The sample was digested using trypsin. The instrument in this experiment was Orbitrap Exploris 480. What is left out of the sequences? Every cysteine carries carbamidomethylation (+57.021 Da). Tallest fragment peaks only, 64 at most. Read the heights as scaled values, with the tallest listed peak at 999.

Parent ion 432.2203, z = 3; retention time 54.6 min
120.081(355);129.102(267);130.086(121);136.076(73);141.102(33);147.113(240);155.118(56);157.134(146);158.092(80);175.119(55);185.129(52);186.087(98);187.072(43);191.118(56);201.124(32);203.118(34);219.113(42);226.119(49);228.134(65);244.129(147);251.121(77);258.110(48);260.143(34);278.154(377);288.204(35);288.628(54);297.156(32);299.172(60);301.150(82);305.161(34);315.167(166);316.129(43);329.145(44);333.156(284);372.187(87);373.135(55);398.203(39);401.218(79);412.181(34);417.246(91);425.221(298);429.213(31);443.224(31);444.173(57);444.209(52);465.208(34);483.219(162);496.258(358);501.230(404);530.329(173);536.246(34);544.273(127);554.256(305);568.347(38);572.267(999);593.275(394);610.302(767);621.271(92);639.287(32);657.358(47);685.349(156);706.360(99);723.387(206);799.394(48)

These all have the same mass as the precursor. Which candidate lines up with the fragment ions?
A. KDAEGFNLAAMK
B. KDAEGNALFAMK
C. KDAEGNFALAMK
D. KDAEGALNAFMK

D: KDAEGALNAFMK. b and y ions matched in the spectrum: 7 for A, 9 for B, 7 for C and 14 for D.

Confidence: secure, 99%
Peak annotations:
120.081 → Imm-F
129.102 → y1-18
130.086 → y1-17
147.113 → y1
157.134 → internal AL-28
158.092 → internal NA-28
185.129 → internal AL
186.087 → internal NA
187.072 → internal DA
191.118 → internal AF-28
219.113 → internal AF
226.119 → b2-18
228.134 → internal LN
244.129 → b2
251.121 → b5^2
258.110 → internal AEG
260.143 → y2-18
278.154 → y2
297.156 → b3-18
299.172 → internal ALN
315.167 → b3
329.145 → internal AEGA
333.156 → internal NAF
373.135 → internal DAEG
425.221 → y3
444.209 → b4
483.219 → b5-18
496.258 → y4
501.230 → b5
544.273 → a6
554.256 → b6-18
572.267 → b6
593.275 → y5-17
610.302 → y5
657.358 → a7
685.349 → b7
706.360 → y6-17
723.387 → y6
799.394 → b8